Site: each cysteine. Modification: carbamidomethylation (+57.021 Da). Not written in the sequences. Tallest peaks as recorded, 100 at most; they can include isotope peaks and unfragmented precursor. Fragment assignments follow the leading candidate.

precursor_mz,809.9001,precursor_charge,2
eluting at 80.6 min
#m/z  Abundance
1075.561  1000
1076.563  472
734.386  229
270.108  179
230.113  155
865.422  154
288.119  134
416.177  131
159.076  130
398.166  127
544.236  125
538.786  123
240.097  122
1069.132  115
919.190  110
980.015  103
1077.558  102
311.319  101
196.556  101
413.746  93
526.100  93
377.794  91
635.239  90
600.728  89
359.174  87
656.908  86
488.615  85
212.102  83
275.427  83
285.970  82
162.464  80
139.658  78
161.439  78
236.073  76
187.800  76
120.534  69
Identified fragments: 159.076: a2, 212.102: internal TQ-H2O, 230.113: internal TQ, 270.108: b3-H2O, 288.119: b3, 398.166: b4-H2O, 416.177: b4, 544.236: b5, 734.386: y6, 865.422: y7, 1075.561: y9, 1076.563: y9 isotope, 1077.558: y9 2nd isotope
Assignment: DATQQPLMCVQSIK
Confidence in the match: 0.90
Elemental formula: C67H115N19O23S2
Monoisotopic mass: 1617.7855 Da
Precursor error: +0.1 ppm
Matched intensity: 59%
From protein: Carboxylesterase type B domain-containing protein (A0A671U3L3)
Position in protein: 273-286
Protein's organism: Sparus aurata
Observed mass: 1617.786 Da
Residues the ladder does not order: D1-T3, P6-L7, C9-K14

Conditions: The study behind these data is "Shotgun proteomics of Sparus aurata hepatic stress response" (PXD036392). The sample was sourced from Sparus aurata. The sample: material: liver; trial: net handling; time: 45 days. Protease: trypsin. Which instrument? Q Exactive.